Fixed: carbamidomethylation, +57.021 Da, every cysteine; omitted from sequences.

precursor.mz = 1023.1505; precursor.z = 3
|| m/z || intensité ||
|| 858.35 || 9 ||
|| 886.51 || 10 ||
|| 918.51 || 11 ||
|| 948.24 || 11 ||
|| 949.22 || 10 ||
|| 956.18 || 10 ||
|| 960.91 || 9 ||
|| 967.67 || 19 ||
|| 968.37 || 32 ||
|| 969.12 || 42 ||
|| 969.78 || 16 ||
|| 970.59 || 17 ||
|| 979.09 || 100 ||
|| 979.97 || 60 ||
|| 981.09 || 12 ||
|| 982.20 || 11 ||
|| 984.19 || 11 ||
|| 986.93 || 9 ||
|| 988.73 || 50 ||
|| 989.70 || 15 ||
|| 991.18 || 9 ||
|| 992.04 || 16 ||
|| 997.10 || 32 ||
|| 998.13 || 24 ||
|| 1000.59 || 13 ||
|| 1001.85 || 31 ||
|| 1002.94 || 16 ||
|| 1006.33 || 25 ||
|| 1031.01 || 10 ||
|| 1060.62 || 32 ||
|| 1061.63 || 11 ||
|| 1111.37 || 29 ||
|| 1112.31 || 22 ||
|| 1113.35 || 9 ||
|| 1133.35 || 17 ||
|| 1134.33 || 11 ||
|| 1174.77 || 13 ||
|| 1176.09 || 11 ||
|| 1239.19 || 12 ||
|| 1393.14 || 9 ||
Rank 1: no confident match
Precursor neutral mass: 3066.430 Da

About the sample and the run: Proteins were subjected to digestion with trypsin. Which fragmentation method? CID. The fragment scans are low resolution (about ±0.5 m/z).